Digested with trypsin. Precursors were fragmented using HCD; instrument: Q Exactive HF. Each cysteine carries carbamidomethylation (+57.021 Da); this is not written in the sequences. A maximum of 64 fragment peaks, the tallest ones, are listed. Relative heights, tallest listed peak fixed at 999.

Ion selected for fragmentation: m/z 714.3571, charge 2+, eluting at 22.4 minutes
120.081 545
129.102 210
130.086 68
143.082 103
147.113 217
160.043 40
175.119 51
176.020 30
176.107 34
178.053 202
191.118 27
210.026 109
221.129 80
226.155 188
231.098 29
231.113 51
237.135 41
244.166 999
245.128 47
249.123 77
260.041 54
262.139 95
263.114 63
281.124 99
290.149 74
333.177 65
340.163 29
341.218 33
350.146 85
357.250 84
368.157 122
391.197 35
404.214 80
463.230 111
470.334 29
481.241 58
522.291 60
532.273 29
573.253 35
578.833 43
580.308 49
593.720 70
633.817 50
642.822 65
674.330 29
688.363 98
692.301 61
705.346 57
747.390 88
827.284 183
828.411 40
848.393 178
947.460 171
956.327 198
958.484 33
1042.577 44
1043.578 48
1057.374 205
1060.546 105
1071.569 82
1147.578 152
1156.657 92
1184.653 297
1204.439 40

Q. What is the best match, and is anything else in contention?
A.
- [+42.0106]-THSLVCPETVSR (90%)

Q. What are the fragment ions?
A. 175.119 is y1, 688.363 is y6, 848.393 is y7, 947.460 is y8, 1060.546 is y9, 1147.578 is y10, 642.822 is y11²⁺, 281.124 is b2, 368.157 is b3, 481.241 is b4, 580.308 is b5, 633.817 is y11-H2O²⁺, 263.114 is b2-H2O, 350.146 is b3-H2O, 463.230 is b4-H2O, 340.163 is a3, 705.346 is p-H2O²⁺

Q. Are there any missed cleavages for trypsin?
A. Count: 0.